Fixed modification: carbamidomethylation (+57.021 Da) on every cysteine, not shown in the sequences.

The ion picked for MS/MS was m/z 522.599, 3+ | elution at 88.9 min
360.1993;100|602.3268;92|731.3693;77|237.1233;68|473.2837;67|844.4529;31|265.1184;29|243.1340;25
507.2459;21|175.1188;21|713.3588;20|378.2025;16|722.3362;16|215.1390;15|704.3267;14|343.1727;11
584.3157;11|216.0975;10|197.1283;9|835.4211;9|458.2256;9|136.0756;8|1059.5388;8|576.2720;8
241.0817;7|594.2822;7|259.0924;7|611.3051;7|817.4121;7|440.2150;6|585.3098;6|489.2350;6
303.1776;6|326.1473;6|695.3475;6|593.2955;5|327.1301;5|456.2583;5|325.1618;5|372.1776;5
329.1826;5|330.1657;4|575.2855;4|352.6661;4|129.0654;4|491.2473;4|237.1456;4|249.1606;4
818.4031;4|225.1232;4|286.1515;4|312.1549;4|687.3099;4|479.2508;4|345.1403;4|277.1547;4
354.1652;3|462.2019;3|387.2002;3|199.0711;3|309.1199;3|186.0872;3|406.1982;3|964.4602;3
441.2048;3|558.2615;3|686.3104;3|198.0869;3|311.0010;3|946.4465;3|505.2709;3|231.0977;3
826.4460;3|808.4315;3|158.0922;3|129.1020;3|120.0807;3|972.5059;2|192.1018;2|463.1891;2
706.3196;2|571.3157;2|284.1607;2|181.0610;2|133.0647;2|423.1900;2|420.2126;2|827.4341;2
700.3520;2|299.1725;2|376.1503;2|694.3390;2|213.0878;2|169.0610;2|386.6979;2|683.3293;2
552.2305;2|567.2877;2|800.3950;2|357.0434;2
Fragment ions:
360.1993 y3
602.3268 y5
731.3693 y6
237.1233 a2
473.2837 y4
844.4529 y7
265.1184 b2
243.1340 internal LE
507.2459 b4
175.1188 y1
713.3588 y6-18
378.2025 b3
722.3362 b6
215.1390 internal LE-28
704.3267 b6-18
343.1727 y3-17
584.3157 y5-18
216.0975 internal SQ
835.4211 b7
458.2256 internal LESQ
136.0756 immonium Y
1059.5388 y9
576.2720 b5-18
241.0817 internal EE-18
594.2822 b5
259.0924 internal EE
817.4121 b7-18
489.2350 b4-18
303.1776 y2
327.1301 internal ESQ-18
456.2583 y4-17
372.1776 internal LEE
329.1826 internal SQL
330.1657 internal LES
237.1456 y4^2+
249.1606 internal YL-28
225.1232 internal LE-18
286.1515 y2-17
312.1549 internal LES-18
479.2508 a4
345.1403 internal ESQ
277.1547 internal YL
354.1652 internal LEE-18
186.0872 internal GQ
406.1982 internal YLE
964.4602 b8
198.0869 internal SQ-18
946.4465 b8-18
231.0977 internal EE-28
826.4460 y7-18
158.0922 y1-17
972.5059 y8
827.4341 y7-17
299.1725 internal LGQ
694.3390 a6
Match: TYLESQLEELGQR (0.99)
Modifications: none
Matched intensity: 84%
Cleavages seen: 11 of 12
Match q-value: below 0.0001
From protein: Cell wall synthesis protein Wag31 (wag31, P9WMU1)
Organism: Mycobacterium tuberculosis
Precursor neutral mass: 1564.775 Da

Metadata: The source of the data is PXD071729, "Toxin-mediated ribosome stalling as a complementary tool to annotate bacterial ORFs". Taxonomy: Mycobacterium tuberculosis H37Rv. Digestion was done with trypsin. The instrument in this experiment was Orbitrap Eclipse.